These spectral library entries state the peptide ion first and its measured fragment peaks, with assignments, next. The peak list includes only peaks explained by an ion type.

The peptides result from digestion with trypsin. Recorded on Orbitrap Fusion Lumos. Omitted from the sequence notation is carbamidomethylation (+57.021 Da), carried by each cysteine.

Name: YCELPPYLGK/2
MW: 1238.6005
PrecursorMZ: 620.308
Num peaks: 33
102.055 2 imm(E)
129.102 3 y1-H2O
130.086 1 y1-NH3
133.043 2 imm(C(cam))
136.076 36 imm(Y)
147.113 2 y1
183.149 1 LP-CO internal
186.123 2 y2-H2O
195.113 1 PP internal
204.134 7 y2
211.143 1 LP internal
215.140 2 EL-CO internal
243.134 2 EL internal
261.123 3 PY internal
262.086 2 CE-CO internal
290.080 10 CE internal
296.107 5 a2
317.218 6 y3
324.100 21 b2
358.176 7 PPY internal
374.206 3 PYL internal
403.165 7 CEL internal
453.143 19 b3
471.259 11 LPPY internal
480.283 3 y4
528.278 3 PPYLG internal
529.774 1 y9-H2O^2+
577.333 13 y5
674.386 100 y6
787.467 12 y7
898.505 5 y8-H2O
916.514 11 y8
1076.551 2 y9
Estimated probability: 99%

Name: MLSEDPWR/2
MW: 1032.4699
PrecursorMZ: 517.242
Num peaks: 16
104.053 17 imm(M)
159.091 3 imm(W)
173.129 2 LS-CO internal
175.119 11 y1
201.124 3 LS internal
217.137 82 a2
245.131 12 b2
314.150 3 b3-H2O
332.110 2 SED internal
441.222 5 y3-NH3
458.250 87 y3
573.277 12 y4
702.319 6 y5
772.331 2 y6-NH3
789.350 100 y6
902.435 30 y7
Estimated probability: 99%

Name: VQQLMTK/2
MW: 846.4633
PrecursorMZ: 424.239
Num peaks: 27
101.071 13 imm(Q)
104.053 22 imm(M)
129.102 48 y1-H2O
130.086 30 y1-NH3
147.113 59 y1
205.100 6 MT-CO internal
211.107 46 b2-NH3
214.154 19 QL-CO internal
228.134 52 b2
230.149 24 y2-H2O
233.096 12 MT internal
242.149 27 QL internal
245.131 5 LM internal
248.160 92 y2
257.124 18 QQ internal
361.191 12 y3-H2O
370.207 19 QQL internal
373.192 22 QLM internal
379.200 83 y3
474.240 8 QLMT internal
492.284 54 y4
602.334 43 y5-H2O
603.321 88 y5-NH3
620.342 59 y5
730.388 48 y6-H2O
731.375 100 y6-NH3
748.398 49 y6
Estimated probability: 99%